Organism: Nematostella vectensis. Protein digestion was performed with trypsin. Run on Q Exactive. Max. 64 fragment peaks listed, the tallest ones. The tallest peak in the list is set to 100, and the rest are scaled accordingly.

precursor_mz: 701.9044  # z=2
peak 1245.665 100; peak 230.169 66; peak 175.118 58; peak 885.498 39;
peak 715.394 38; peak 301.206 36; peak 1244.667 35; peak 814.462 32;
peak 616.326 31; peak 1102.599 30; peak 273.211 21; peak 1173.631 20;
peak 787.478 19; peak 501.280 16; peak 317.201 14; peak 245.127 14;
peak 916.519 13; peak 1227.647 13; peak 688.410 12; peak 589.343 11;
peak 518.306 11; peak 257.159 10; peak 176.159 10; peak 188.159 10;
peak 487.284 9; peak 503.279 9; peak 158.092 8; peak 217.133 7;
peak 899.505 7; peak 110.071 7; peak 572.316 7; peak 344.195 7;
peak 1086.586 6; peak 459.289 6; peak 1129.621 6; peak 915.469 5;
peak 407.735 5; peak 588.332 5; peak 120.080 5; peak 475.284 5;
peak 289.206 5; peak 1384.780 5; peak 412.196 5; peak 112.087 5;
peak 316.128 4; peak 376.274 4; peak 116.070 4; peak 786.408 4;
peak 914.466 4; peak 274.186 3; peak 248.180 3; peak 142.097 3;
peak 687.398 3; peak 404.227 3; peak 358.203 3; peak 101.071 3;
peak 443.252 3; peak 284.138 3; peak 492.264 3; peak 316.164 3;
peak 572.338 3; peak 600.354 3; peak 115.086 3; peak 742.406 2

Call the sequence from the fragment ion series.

The neutral mass of the precursor (m/z 701.9044, 2+) is 1401.794 Da.

From the C-terminus, the y series, with water plus one proton (19.018) as its origin:
y1 175.118: +156.100 = R
y2 274.186: +99.068 = V
y4 518.306: +244.120 = a gap that fits F + P, or L/I + M (order open)
y5 589.343: +71.037 = A
y6 688.410: +99.067 = V
y7 787.478: +99.068 = V
y8 916.519: +129.041 = E
y9 1102.599: +186.080 = W
The whole peptide (MH+) lies 300.20 above the last y ion, matching A with the terminal +229.16

Take a proton (1.007) as the start and read the b series from the N-terminus:
b1 301.206: +300.199 = A with the terminal +229.16
b2 487.284: +186.078 = W
b3 616.326: +129.042 = E
b4 715.394: +99.068 = V
b5 814.462: +99.068 = V
b6 885.498: +71.036 = A
b8 1129.621: +244.123 = a gap that fits F + P, or L/I + M (order open)
From the final b ion to the full peptide (MH+, water subtracted): 255.17 = a gap that fits R + V (order open)

These singly charged ions give only part of the sequence: [TMT6plex]-AWEVVA<244.123>VR.

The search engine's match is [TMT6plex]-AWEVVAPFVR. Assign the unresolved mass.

244.123: PF, 244.121 by calculation
Whole peptide: calculated 1401.797 Da, measured 1401.794.

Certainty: 0.99
Peak labels:
imm. R-NH3: 112.09
imm. F: 120.08
y1-NH3: 158.09
y1: 175.12
int PF-CO: 217.13
cleaved tag: 230.17
int PF: 245.13
y2-NH3: 257.16
a1: 273.21
y2: 274.19
b1: 301.21
int WE: 316.13
int APF: 316.16
int PFV: 344.20
y3-NH3: 404.23
a2: 459.29
b2: 487.28
y4-NH3: 501.28
y4: 518.31
y5-NH3: 572.32
a3: 588.33
y5: 589.34
b3: 616.33
a4: 687.40
y6: 688.41
b4: 715.39
y7: 787.48
b5: 814.46
b6: 885.50
y8: 916.52
y9: 1102.60
b8: 1129.62